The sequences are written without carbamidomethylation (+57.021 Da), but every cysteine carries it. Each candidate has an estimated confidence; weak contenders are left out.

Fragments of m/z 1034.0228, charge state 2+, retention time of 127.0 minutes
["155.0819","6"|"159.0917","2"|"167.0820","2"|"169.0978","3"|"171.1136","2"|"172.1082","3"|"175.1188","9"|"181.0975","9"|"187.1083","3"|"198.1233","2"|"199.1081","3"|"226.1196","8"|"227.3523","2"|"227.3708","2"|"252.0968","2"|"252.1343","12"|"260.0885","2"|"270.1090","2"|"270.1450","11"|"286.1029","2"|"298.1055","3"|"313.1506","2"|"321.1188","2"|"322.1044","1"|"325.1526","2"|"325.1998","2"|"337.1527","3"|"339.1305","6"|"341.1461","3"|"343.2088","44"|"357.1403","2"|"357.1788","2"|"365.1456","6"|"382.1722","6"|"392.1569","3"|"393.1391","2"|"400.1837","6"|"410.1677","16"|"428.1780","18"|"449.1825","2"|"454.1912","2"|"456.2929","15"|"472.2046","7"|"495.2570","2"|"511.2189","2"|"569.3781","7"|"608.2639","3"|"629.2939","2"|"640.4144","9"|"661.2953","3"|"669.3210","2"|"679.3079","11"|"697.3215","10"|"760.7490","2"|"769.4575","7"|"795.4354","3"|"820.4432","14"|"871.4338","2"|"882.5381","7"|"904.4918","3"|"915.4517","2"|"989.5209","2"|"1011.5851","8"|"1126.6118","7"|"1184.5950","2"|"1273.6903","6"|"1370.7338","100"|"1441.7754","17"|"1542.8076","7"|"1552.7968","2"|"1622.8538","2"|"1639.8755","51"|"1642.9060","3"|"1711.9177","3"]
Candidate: SDGPAPTAPFDELEALLPAR (confidence 0.99)
PTMs: none | Chemical formula: C92H143N23O31 | Precursor mass error: -0.5 ppm | Explained intensity: 84% | Backbone bonds with an ion: 16 of 19 | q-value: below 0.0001 | Organism: Paracoccus denitrificans | Residues whose order the peaks leave open: S1-G3, P18-A19
Ion assignments: y12 at 1370.7338, y15 at 1639.8755, y3 at 343.2088, b5 at 428.1780, y13 at 1441.7754, b5-H2O at 410.1677, y4 at 456.2929, y15 2+ at 820.4432, int APT-H2O at 252.1343, b8-H2O at 679.3079, int APT at 270.1450, b8 at 697.3215, y6 at 640.4144, y1 at 175.1188, int PT-H2O at 181.0975, int GPA at 226.1196, y9 at 1011.5851, y14 at 1542.8076, y8 at 882.5381, y7 at 769.4575, y5 at 569.3781, y10 at 1126.6118, b4-H2O at 339.1305, y11 at 1273.6903, a5 at 400.1837, int GP at 155.0819, int DGPA at 341.1461, int PT at 199.1081, b7-H2O at 608.2639, int PA at 169.0978, y17 2+ at 904.4918, a8 at 669.3210, b4 at 357.1403, b3 at 260.0885, y15-NH3 at 1622.8538, int PT-CO at 171.1136, int DGP at 270.1090, int PTAPFD at 629.2939, y3-H2O at 325.1998

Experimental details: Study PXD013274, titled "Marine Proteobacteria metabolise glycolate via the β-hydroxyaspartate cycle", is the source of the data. Material from Paracoccus denitrificans PD1222 was analysed. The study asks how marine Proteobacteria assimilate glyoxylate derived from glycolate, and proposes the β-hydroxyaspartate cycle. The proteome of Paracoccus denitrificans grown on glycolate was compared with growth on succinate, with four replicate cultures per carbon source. Experimental condition: strain: PD1222; material: cells; time: mid-exponential phase; extract: SDS lysate, tryptic peptides (SP3). Proteins were subjected to digestion with trypsin. The mass spectrometer used for acquisition was Q Exactive.